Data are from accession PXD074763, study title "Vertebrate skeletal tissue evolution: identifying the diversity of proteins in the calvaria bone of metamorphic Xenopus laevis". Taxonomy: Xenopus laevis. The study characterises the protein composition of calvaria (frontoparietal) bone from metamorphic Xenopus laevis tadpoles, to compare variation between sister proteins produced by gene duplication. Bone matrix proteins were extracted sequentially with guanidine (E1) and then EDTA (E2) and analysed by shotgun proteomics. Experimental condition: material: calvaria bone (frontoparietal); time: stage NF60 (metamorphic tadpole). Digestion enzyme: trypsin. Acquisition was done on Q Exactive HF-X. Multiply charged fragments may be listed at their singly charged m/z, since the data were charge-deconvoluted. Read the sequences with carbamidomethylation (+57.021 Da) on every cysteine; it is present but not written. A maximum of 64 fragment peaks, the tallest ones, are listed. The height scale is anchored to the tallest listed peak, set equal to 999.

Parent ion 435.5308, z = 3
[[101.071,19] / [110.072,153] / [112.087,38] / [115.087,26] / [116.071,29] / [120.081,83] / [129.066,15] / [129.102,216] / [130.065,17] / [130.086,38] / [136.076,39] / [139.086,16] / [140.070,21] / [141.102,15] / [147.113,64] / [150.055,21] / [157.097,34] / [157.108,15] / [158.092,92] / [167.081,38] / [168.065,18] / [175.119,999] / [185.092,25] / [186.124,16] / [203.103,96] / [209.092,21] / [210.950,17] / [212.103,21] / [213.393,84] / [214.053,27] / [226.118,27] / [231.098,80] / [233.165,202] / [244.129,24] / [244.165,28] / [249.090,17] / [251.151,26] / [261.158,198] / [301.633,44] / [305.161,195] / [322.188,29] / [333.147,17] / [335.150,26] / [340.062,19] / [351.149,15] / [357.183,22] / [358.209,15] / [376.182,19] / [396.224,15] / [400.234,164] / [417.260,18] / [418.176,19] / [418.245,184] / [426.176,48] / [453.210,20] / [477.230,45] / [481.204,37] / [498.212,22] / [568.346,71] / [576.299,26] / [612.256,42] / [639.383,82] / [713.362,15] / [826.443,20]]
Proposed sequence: TM(+15.99)DDLHVTN(+0.98)NK (95%)
PTMs: oxidation on M2 and deamidation on N9
Formula: C52H85N15O22S
Theoretical neutral mass: 1303.5714 Da
Cleavages seen: 8 of 10
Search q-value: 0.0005
Protein match: Lumican (lum.S, A0A974DB16)
Residues: 151-161
Observed mass: 1303.571 Da
Annotated peaks: y1-H2O+ at 129.102, y2+ at 261.158, immonium H at 110.072, y1+ at 147.113, y4+ at 477.230, y1-NH3+ at 130.086, y5+ at 576.299, b2-CH4SO+ at 185.092, y2-NH3+ at 244.129, y6++ at 357.183, y7+ at 826.443, y3+ at 376.182, b2+ at 249.090, y6+ at 713.362